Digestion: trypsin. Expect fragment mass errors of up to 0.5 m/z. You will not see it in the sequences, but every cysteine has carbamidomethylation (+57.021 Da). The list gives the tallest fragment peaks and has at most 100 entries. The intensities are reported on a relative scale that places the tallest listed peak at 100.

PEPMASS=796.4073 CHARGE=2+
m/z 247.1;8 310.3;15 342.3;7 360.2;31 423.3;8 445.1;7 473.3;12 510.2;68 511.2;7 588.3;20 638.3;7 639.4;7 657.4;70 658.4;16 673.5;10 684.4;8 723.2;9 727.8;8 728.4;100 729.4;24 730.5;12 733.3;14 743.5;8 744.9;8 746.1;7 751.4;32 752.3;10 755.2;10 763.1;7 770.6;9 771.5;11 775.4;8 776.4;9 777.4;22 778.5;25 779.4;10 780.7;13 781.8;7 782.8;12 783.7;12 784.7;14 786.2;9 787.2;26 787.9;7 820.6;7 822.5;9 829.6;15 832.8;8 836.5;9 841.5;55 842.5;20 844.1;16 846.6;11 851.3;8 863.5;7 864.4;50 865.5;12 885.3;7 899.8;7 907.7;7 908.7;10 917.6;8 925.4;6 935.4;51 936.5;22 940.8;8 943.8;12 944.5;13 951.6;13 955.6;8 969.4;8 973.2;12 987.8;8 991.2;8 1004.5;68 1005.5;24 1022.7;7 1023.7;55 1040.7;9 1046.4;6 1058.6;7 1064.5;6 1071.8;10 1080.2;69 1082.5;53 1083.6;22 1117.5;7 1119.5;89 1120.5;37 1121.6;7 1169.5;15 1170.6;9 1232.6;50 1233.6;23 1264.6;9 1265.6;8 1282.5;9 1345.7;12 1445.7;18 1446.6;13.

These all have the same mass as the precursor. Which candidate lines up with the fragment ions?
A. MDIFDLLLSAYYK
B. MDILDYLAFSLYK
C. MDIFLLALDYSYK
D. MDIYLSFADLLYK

B, MDILDYLAFSLYK. Looking at matched b and y ions, we get 12 for A, 23 for B, 12 for C and 12 for D.

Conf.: very strong
Annotation: y6 = 728.4, y9 = 1119.5, y5 = 657.4, y8 = 1004.5, y4 = 510.2, y7 = 841.5, b9 = 1082.5, b8 = 935.4, b7 = 864.4, y10 = 1232.6, y9 13C = 1120.5, b6 = 751.4, b3 = 360.2, y8 13C = 1005.5, y6 13C = 729.4, y10 13C = 1233.6, b8 13C = 936.5, b9 13C = 1083.6, y7 13C = 842.5, b5 = 588.3, b12 = 1445.7, y5 13C = 658.4, y2 = 310.3, b10 = 1169.5, b6-H2O = 733.3, b12 13C = 1446.6, b4 = 473.3, b7 13C = 865.5, y11 = 1345.7, b6 13C = 752.3, y11²⁺ = 673.5, b11-H2O = 1264.6, b10 13C = 1170.6, b11 = 1282.5, y3 = 423.3, b8-H2O = 917.6, b11-H2O 13C = 1265.6, b2 = 247.1, y4 13C = 511.2, b9-H2O = 1064.5